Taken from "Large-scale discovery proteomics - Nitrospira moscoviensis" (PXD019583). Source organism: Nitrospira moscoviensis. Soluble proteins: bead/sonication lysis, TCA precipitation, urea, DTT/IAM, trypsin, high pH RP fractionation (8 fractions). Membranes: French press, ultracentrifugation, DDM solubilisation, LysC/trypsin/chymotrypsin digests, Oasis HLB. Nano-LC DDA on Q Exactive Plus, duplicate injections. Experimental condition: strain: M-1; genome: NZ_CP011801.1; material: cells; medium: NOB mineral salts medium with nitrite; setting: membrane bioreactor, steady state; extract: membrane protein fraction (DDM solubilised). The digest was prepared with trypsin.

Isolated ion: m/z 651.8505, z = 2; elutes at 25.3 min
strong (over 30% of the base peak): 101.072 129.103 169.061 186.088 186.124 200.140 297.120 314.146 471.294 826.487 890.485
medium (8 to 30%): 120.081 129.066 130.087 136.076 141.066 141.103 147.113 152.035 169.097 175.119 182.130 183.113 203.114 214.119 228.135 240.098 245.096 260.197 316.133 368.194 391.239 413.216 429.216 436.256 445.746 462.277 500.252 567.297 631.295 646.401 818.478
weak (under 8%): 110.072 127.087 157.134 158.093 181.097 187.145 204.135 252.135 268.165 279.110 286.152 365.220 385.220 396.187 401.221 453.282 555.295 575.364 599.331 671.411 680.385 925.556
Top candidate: GQQVPM(ox)ALAMLK
Assignment confidence: 99%
Modified residues: oxidation on M6
Formula: C56H99N15O16S2
Theoretical neutral mass: 1301.6836 Da
Cleavages seen: 9 of 11
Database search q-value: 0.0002
Observed mass: 1301.686 Da
What each peak is: imm(Q) at 101.072; y1-H2O at 129.103; y1-NH3 at 130.087; y1 at 147.113; a2 at 158.093; b2-NH3 at 169.061; b2 at 186.088; y2 at 260.197; a3 at 286.152; b3-NH3 at 297.120; b3 at 314.146; int(PM(ox)A) at 316.133; a4 at 385.220; y3 at 391.239; b4-NH3 at 396.187; b4 at 413.216; int(PM(ox)AL) at 429.216; y8++ at 445.746; y4 at 462.277; int(PM(ox)ALA) at 500.252; y5 at 575.364; int(PM(ox)ALAM) at 631.295; y6 at 646.401; y8-CH4SO at 826.487; y8 at 890.485; y9-CH4SO at 925.556